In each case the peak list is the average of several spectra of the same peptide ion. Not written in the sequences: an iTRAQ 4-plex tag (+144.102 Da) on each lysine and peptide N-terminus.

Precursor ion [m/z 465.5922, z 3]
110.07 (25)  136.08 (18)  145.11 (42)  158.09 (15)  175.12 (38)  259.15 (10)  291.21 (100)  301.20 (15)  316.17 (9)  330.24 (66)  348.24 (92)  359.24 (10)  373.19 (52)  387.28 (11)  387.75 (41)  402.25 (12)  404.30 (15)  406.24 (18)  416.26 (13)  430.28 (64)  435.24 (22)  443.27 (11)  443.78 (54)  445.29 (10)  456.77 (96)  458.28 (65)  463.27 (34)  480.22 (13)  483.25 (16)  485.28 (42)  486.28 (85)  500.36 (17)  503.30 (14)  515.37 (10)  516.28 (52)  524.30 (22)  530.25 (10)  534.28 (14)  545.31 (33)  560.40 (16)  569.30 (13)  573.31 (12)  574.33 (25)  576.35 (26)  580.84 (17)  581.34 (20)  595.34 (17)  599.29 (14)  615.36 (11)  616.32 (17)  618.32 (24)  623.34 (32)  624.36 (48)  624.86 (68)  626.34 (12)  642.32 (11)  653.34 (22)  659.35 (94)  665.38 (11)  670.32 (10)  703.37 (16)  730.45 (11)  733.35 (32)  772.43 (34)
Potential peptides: {"NNIHINDAAIR": "high"}
Modified residues: only the fixed ones
Molecular formula: C56[13C]3H99N20[15N]O18
Stretches of unproven order: A9-I10
Annotated peaks:
- y1, 175.12
- y3, 359.24
- y4, 430.28
- y5, 545.31
- y6, 659.35
- y7, 772.43
- b1, 259.15
- b2, 373.19
- b3, 486.28
- b4, 623.34
- b7++, 483.25
- y1-NH3, 158.09
- y6-NH3, 642.32
- a3, 458.28
- a4, 595.34
- internal HIND, 480.22
- Imm-H, 110.07
- cleaved tag, 145.11

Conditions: Sample origin: Plasmodium falciparum. The fragmentation method was HCD.